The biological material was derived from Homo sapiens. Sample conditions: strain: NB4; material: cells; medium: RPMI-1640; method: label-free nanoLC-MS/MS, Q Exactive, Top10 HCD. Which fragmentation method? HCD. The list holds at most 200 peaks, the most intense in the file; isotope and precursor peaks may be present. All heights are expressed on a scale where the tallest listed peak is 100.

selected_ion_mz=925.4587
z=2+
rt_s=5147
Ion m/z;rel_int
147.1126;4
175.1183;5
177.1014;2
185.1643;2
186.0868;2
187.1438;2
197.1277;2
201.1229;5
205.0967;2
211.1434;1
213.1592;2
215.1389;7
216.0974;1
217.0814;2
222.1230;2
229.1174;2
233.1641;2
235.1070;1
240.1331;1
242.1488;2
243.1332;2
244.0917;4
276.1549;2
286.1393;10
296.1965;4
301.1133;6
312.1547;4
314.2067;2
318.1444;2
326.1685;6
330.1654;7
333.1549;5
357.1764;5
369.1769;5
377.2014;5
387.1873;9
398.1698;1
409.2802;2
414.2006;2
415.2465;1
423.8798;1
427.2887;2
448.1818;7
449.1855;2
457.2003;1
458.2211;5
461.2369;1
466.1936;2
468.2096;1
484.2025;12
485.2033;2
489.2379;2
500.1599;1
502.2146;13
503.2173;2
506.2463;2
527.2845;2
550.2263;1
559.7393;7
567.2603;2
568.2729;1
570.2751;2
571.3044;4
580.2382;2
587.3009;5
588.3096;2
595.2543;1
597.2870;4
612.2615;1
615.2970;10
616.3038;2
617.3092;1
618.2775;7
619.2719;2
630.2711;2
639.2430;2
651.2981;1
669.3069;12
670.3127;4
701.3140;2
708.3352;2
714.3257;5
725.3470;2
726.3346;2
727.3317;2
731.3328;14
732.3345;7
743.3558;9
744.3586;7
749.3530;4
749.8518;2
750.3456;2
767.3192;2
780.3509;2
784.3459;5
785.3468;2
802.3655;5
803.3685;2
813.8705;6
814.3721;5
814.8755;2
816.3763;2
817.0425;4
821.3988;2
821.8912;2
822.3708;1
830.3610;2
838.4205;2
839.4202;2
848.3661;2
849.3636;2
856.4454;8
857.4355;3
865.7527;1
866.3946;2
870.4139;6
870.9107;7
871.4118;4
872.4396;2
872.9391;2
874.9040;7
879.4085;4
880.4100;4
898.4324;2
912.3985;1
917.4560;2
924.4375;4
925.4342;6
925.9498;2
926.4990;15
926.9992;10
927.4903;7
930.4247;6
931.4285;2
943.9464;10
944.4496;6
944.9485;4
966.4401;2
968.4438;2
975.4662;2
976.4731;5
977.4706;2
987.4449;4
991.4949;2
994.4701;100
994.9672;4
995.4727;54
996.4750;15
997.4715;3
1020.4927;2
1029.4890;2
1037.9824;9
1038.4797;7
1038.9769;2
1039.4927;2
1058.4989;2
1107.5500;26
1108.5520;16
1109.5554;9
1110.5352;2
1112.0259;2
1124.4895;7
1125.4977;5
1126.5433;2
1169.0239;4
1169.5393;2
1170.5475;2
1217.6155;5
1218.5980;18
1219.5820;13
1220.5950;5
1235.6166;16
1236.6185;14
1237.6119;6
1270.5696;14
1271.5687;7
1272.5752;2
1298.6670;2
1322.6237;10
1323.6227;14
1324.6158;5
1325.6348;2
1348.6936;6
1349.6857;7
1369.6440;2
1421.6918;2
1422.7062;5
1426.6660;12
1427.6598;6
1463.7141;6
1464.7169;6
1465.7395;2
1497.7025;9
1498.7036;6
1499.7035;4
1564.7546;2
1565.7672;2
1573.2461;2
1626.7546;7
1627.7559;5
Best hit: GDITDIQIPLDYETEK
Estimated confidence: 99%
Other candidates: none
Elemental formula: C81H128N18O31; Backbone bonds with an ion: 12 of 15; Protein match: Peptidyl-prolyl cis-trans isomerase E (PPIE, Q9UNP9); Species: Homo sapiens
Peak identities:
y1+ 147.11
y2+ 276.15
y3+ 377.20
y4+ 506.25
y5+ 669.31
y6+ 784.35
y8+ 994.47
y9+ 1107.55
y10+ 1235.62
y11+ 1348.69
y12+ 1463.71
y13+ 1564.75
b3+ 286.14
b4+ 387.19
b5+ 502.21
b6+ 615.30
b7+ 743.36
b8+ 856.45
y5-H2O+ 651.30
y6-NH3+ 767.32
y7-H2O+ 879.41
y8-H2O+ 976.47
y10-H2O+ 1217.62
y10-NH3+ 1218.60
b4-H2O+ 369.18
b5-H2O+ 484.20
b6-H2O+ 597.29
b7-H2O+ 725.35
b7-NH3+ 726.33
b8-H2O+ 838.42
a6+ 587.30
internal-IT-CO 187.14
internal-IT-H2O 197.13
internal-DI-CO 201.12
internal-IP 211.14
internal-IT 215.14
internal-TD 217.08
internal-DI 229.12
internal-IQ 242.15
internal-DIT-H2O 312.15
internal-PLD 326.17
internal-DIT 330.17
internal-DIQ 357.18
internal-TDIQ 458.22
internal-PLDYE 618.28
b5-H2O+ isotope 485.20
b5+ isotope 503.22
a6+ isotope 588.31
b6+ isotope 616.30
b6+ 2nd isotope 617.31
y5+ isotope 670.31
b7+ isotope 744.36
y6+ isotope 785.35
b8-H2O+ isotope 839.42
y7-H2O+ isotope 880.41
y8-H2O+ isotope 977.47
y8+ isotope 995.47
y8+ 2nd isotope 996.48
y8+ 3rd isotope 997.47
y9+ isotope 1108.55
y9+ 2nd isotope 1109.56
y10+ isotope 1236.62
y10+ 2nd isotope 1237.61
y11+ isotope 1349.69
y12+ isotope 1464.72
y13+ isotope 1565.77